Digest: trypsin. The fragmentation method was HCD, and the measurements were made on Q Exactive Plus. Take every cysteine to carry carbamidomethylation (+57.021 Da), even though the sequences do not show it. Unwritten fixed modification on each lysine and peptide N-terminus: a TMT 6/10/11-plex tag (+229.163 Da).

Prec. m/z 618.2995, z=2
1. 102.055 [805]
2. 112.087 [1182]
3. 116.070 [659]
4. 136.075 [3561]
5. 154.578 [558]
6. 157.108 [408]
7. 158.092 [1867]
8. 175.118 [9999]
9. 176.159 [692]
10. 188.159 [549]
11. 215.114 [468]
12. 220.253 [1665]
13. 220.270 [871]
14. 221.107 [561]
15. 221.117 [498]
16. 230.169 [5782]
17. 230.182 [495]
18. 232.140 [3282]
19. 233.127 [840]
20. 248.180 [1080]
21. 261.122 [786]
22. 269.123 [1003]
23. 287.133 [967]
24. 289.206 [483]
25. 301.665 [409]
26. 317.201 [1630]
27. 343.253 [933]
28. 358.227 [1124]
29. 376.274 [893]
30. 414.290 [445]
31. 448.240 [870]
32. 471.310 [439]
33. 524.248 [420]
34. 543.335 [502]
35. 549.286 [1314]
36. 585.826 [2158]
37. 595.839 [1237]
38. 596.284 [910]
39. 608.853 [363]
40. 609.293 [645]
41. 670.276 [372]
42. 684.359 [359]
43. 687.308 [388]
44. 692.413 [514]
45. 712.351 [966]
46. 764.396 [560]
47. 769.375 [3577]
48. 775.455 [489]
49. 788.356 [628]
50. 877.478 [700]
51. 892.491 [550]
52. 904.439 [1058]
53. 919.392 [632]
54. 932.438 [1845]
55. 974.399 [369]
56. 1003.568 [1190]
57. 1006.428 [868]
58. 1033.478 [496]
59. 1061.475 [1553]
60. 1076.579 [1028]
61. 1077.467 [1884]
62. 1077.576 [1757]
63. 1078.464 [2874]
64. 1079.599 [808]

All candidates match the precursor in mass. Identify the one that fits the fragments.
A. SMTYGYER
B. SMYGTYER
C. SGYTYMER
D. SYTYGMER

A; SMTYGYER. Count of matched b and y ions: 12 for A, 8 for B, 5 for C and 5 for D.

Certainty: 0.99
Matched peaks: 102.055 = E immonium | 112.087 = R-17 immonium | 136.075 = Y immonium | 157.108 = y1-18 | 158.092 = y1-17 | 175.118 = y1 | 230.169 = intact tag | 287.133 = y2-17 | 289.206 = a1 | 317.201 = b1 | 448.240 = b2 | 524.248 = y4 | 549.286 = b3 | 609.293 = precursor-18(2+) | 670.276 = y5-17 | 684.359 = a4 | 687.308 = y5 | 712.351 = b4 | 769.375 = b5 | 788.356 = y6 | 904.439 = a6 | 919.392 = y7 | 932.438 = b6 | 1033.478 = a7 | 1061.475 = b7